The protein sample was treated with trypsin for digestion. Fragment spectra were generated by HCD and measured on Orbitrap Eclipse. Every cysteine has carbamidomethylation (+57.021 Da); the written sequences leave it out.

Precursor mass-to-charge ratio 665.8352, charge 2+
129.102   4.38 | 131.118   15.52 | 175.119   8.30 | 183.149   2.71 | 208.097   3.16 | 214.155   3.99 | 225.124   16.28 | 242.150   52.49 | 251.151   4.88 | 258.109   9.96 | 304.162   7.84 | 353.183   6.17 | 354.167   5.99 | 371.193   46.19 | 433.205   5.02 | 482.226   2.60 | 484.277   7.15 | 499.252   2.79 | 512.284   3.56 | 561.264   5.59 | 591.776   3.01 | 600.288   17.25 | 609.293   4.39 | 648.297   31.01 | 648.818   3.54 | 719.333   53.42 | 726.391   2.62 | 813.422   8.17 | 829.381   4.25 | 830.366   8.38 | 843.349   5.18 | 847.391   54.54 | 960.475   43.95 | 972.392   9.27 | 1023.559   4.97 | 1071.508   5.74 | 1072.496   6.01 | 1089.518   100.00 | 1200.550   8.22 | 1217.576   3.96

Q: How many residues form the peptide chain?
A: Its length is 11 residues.

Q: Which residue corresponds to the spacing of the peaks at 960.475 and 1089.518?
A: Taking the difference yields 129.043, in agreement with glutamate (E), residue mass 129.043.

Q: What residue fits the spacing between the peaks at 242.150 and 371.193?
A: Subtraction gives 129.043, which matches the residue mass of glutamate (E) (129.043).

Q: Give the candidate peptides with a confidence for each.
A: IQELQASQEER (confidence 0.99)

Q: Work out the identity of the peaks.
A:
m/z 175.119: y1
m/z 304.162: y2
m/z 433.205: y3
m/z 561.264: y4
m/z 648.297: y5
m/z 719.333: y6
m/z 847.391: y7
m/z 960.475: y8
m/z 1089.518: y9
m/z 1217.576: y10
m/z 609.293: y10(2+)
m/z 242.150: b2
m/z 371.193: b3
m/z 484.277: b4
m/z 829.381: y7-18
m/z 830.366: y7-17
m/z 1071.508: y9-18
m/z 1072.496: y9-17
m/z 1200.550: y10-17
m/z 600.288: y10-18(2+)
m/z 225.124: b2-17
m/z 353.183: b3-18
m/z 354.167: b3-17
m/z 214.155: a2
m/z 258.109: internal QE
m/z 499.252: internal QELQ

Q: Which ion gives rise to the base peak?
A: It is y9 at m/z 1089.518: the last 9 residues (ELQASQEER), charge 1+.

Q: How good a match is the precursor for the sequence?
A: Since the calculated m/z is 665.8335, the error works out to +2.5 ppm.